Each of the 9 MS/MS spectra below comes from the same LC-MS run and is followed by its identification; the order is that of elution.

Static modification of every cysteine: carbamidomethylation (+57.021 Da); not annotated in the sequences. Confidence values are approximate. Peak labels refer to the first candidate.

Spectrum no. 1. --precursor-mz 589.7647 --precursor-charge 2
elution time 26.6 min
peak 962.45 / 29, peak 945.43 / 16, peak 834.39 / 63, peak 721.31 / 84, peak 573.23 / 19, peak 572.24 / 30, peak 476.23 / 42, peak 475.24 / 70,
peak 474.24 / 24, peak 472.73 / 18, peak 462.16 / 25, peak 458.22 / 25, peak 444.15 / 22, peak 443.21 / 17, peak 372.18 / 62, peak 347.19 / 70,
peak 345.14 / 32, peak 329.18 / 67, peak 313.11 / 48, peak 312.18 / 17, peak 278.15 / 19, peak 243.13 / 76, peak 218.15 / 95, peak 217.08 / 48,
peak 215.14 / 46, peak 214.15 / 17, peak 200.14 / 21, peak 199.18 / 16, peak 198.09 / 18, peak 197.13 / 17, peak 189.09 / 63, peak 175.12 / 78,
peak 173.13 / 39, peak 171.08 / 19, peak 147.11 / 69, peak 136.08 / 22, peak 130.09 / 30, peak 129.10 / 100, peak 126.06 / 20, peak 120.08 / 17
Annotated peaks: y5 = 721.31, y1 = 175.12, y3 = 475.24, a2 = 189.09, y6 = 834.39, b2 = 217.08, b3 = 345.14, b5-NH3 = 572.24, y7 = 962.45, b4 = 458.22, imm. Y = 136.08, y7-H2O++ = 472.73, y2 = 312.18, y7-NH3 = 945.43
Sequences that fit:
  SEQLMDYHR	very strong
PTMs: none | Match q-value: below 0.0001 | Protein: Cilia- and flagella-associated protein 97 (Cfap97, Q6ZPR1)

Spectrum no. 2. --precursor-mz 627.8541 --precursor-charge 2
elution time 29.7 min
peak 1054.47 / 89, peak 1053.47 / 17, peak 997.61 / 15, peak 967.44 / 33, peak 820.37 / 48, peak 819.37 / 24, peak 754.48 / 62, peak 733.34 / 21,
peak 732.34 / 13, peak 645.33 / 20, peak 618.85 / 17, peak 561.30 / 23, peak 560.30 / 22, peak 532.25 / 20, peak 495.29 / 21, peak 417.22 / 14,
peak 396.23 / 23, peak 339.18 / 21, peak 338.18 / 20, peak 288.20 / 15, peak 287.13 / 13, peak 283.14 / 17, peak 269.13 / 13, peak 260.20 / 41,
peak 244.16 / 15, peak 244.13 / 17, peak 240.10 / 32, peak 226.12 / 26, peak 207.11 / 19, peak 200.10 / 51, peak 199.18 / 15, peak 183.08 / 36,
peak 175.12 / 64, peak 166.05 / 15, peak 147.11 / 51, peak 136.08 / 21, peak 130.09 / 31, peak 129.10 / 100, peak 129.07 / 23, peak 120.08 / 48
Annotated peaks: y1-H2O = 129.10, y7 = 754.48, y1 = 147.11, y2 = 260.20, b2-H2O = 240.10, y1-NH3 = 130.09, internal PANL = 396.23, internal PANLV = 495.29, internal PAN = 283.14, precursor-H2O++ = 618.85, y9 = 997.61
Sequences that fit:
  EQDKPANLVLK	strong
PTMs: none | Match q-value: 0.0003 | Protein: Peptidyl-prolyl cis-trans isomerase-like 4 (Ppil4, Q9CXG3)

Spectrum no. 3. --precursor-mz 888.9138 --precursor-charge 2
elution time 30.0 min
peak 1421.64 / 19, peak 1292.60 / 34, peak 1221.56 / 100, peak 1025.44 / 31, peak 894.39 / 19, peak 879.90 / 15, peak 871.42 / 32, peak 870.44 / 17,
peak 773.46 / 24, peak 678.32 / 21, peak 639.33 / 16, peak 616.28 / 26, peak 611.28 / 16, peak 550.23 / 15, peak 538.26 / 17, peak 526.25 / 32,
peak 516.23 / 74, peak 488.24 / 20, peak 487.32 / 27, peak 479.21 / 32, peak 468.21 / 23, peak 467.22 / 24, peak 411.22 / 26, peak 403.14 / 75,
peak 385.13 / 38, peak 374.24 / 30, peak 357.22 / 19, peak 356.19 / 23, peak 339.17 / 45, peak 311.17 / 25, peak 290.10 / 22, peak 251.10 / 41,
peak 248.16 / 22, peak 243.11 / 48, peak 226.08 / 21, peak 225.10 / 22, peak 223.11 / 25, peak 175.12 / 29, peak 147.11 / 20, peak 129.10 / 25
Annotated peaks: y10 = 1221.56, b2 = 243.11, b3-NH3 = 339.17, y11 = 1292.60, y8 = 1025.44, internal LEAP = 411.22, y1-H2O = 129.10, b4-H2O = 467.22, b3 = 356.19, b4-NH3 = 468.21, b2-H2O = 225.10, y5 = 678.32, b2-NH3 = 226.08, y1 = 147.11, y7 = 894.39, y12 = 1421.64, b5-H2O = 538.26, y10++ = 611.28, y4 = 550.23, precursor-H2O++ = 879.90
Sequences that fit:
  QNLEAPVMTDKDCQK	very strong
PTMs: only the fixed ones | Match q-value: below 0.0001 | Protein: Probable inactive serine protease 37 (Prss37, Q9DAA4)

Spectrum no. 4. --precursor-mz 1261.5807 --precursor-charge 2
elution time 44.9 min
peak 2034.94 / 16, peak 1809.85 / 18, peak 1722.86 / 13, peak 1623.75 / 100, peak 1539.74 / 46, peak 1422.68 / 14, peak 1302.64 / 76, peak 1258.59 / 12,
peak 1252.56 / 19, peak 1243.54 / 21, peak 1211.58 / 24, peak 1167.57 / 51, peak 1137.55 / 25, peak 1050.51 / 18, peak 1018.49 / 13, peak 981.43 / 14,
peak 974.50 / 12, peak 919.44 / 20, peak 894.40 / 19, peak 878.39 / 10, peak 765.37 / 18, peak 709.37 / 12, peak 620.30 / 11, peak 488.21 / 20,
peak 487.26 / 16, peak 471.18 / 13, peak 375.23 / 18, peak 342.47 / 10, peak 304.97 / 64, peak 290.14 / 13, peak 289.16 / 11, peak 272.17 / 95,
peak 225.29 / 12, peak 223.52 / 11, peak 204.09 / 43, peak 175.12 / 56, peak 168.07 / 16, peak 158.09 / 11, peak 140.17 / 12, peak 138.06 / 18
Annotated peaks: y17 = 1623.75, y1 = 175.12, y11 = 1137.55, b5 = 488.21, y8 = 894.40, y12 = 1252.56, y3 = 375.23, y10 = 1050.51, y7 = 765.37, y19 = 1809.85, y21 = 2034.94, y14 = 1422.68, b5-NH3 = 471.18, y1-NH3 = 158.09
Sequences that fit:
  SANQSPQSVGGSGIDSGVESTSDSLR	strong
PTMs: none | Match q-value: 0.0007 | Protein: Phosphatidate phosphatase LPIN1 (Lpin1, Q91ZP3)

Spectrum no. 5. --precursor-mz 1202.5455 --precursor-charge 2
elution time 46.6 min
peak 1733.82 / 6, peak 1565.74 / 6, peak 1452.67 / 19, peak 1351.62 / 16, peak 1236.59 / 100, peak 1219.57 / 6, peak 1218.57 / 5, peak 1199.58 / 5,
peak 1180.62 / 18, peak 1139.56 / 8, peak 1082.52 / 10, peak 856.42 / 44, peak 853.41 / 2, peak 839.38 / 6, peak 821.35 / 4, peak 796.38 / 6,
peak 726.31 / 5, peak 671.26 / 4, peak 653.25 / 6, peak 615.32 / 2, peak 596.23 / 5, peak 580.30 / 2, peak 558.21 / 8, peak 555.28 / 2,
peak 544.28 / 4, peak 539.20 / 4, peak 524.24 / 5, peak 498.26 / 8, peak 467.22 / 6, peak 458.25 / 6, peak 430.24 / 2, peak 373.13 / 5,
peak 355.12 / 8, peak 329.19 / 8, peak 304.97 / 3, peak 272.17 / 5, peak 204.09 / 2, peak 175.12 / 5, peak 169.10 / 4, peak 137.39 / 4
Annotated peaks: y13 = 1236.59, y9 = 856.42, y15 = 1452.67, y14 = 1351.62, y11 = 1082.52, internal PALTD = 498.26, b4-H2O = 355.12, y3 = 329.19, y12 = 1139.56, y18 = 1733.82, b8-H2O = 653.25, y13-NH3 = 1219.57, internal PSGGPA = 467.22, y16 = 1565.74, b7-H2O = 596.23, y1 = 175.12, y13-H2O = 1218.57, y2 = 272.17, b4 = 373.13, y5 = 544.28, b10-H2O = 821.35, internal PA = 169.10, b6-H2O = 539.20, b8 = 671.26, y6 = 615.32, y4 = 430.24
Sequences that fit:
  [+42.0106]-ADSGPSGGPALTDPGPEPGSANTGPR	very strong
PTMs: acetylation on the N-terminus | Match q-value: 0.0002 | Protein: Protein phosphatase 1 regulatory subunit 14 (Ppp1r14bl, Q14BX6)

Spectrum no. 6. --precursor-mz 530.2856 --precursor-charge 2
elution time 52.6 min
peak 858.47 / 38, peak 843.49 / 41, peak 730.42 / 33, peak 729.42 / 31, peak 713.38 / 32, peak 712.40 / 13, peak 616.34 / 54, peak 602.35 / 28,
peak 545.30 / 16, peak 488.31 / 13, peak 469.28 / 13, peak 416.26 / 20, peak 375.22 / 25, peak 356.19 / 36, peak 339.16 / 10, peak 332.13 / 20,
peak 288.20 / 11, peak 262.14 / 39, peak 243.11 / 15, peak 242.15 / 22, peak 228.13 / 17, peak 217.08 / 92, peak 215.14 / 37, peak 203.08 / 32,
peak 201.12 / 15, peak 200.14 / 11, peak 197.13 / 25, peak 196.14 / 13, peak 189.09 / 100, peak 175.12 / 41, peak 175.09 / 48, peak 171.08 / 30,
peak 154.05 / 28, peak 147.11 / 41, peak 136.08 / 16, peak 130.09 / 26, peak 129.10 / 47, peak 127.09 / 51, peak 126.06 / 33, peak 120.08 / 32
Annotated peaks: a2 = 189.09, b2 = 217.08, y1-H2O = 129.10, y7 = 843.49, y1 = 147.11, y2 = 262.14, internal IQN = 356.19, y6-NH3 = 713.38, y5 = 602.35, y1-NH3 = 130.09, y3 = 375.22, y4 = 488.31, internal IQNL = 469.28, y6-H2O = 712.40
Sequences that fit:
  SEIQNLLDK	very strong
PTMs: none | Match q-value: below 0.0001 | Protein: Coiled-coil domain-containing protein 186 (Ccdc186, Q8C9S4)

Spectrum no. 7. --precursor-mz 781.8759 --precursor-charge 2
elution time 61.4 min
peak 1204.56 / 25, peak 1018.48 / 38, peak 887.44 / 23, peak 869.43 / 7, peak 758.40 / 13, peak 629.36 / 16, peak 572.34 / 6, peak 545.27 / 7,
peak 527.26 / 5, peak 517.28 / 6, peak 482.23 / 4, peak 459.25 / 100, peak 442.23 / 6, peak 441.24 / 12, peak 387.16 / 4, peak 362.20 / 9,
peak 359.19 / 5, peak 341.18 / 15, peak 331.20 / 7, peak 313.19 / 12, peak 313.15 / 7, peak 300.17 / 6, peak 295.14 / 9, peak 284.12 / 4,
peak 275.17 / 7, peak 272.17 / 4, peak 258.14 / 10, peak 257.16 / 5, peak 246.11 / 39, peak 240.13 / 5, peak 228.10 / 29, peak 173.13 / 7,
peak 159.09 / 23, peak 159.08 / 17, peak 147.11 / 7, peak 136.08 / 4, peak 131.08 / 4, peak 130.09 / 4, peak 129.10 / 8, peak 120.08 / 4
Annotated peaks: y4 = 459.25, b3 = 246.11, y9 = 1018.48, b3-H2O = 228.10, y10 = 1204.56, imm. W = 159.09, y8 = 887.44, b2 = 159.08, y6 = 629.36, b4-H2O = 341.18, y7 = 758.40, y4-H2O = 441.24, y2-NH3 = 258.14, internal PSQ-H2O = 295.14, y3 = 362.20, y1-H2O = 129.10, internal PSQ = 313.15, a4 = 331.20, b5 = 545.27, y1 = 147.11, y2 = 275.17, y8-H2O = 869.43, a5 = 517.28, y4-NH3 = 442.23, y5 = 572.34, internal LW = 300.17, y2-H2O = 257.16, b4 = 359.19, b5-H2O = 527.26, y1-NH3 = 130.09, internal LW-CO = 272.17, a2 = 131.08
Sequences that fit:
  TGSLWMEEGLPSQK	very strong
PTMs: none | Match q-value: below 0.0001

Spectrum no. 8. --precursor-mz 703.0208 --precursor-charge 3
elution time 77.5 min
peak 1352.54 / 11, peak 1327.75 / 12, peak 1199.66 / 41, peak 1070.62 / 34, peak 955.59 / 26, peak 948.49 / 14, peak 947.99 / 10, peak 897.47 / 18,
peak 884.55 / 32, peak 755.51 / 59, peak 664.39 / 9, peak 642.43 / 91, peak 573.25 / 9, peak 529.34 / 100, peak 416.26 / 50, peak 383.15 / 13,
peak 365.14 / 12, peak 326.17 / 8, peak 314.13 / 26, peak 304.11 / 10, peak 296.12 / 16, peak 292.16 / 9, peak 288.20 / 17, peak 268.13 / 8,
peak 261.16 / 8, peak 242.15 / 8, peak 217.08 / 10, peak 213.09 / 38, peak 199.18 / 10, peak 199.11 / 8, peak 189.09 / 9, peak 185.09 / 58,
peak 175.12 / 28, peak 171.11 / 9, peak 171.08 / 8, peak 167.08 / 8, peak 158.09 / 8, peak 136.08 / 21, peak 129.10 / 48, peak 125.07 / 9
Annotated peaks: y4 = 529.34, y5 = 642.43, y6 = 755.51, a2 = 185.09, y3 = 416.26, y10 = 1199.66, b2 = 213.09, y9 = 1070.62, y7 = 884.55, y1 = 175.12, y8 = 955.59, b3 = 314.13, imm. Y = 136.08, y15++ = 897.47, y2 = 288.20, b3-H2O = 296.12, y16++ 13C = 948.49, b4-H2O = 383.15, y11 = 1327.75, b12 = 1352.54, internal SE = 217.08, internal SES = 304.11, y16++ = 947.99, internal YK = 292.16, y11++ = 664.39, internal PT-CO = 171.11, internal TS = 189.09, internal TS-H2O = 171.08, internal LQ = 242.15, internal PT = 199.11, y1-NH3 = 158.09
Sequences that fit:
  DPTSESYKEDAELLLQIR	very strong
PTMs: none | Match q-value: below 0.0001 | Protein: SUMO-activating enzyme subunit 1 (Sae1, Q9R1T2)

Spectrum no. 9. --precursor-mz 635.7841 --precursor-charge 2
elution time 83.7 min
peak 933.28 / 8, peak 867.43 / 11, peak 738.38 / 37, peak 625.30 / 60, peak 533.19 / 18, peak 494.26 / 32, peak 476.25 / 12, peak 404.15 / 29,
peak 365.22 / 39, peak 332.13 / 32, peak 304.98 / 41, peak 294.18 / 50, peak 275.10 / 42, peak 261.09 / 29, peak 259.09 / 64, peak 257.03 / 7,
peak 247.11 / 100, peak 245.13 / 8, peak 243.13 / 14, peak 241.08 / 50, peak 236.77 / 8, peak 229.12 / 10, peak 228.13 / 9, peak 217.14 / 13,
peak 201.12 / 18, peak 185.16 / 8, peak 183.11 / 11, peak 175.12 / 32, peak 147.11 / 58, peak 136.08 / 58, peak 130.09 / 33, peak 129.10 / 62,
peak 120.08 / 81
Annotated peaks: a2 = 247.11, imm. F = 120.08, internal EE = 259.09, y1-H2O = 129.10, y5 = 625.30, y1 = 147.11, imm. Y = 136.08, internal EE-H2O = 241.08, y2 = 294.18, b2 = 275.10, y3 = 365.22, y6 = 738.38, y1-NH3 = 130.09, internal MEA = 332.13, y4 = 494.26, b3 = 404.15, internal ME = 261.09, b4 = 533.19, internal EL = 243.13, internal LM-CO = 217.14, y4-H2O = 476.25, y7 = 867.43, internal LM = 245.13
Sequences that fit:
  [-17.0265]-QYEELMEAFK	very strong
PTMs: cyclisation to pyroglutamate on the N-terminus | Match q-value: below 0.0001 | Protein: Intraflagellar transport protein 81 homolog (Ift81, O35594)

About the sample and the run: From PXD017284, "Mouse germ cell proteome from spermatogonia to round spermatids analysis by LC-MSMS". The sample originates from Mus musculus. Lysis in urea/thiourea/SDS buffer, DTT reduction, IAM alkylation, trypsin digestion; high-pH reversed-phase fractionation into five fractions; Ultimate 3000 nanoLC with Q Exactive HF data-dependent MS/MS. Sample conditions: material: male germ cells; time: round spermatids; fraction: fraction 1. Digested with trypsin. Run on Q Exactive HF, fragmented with HCD.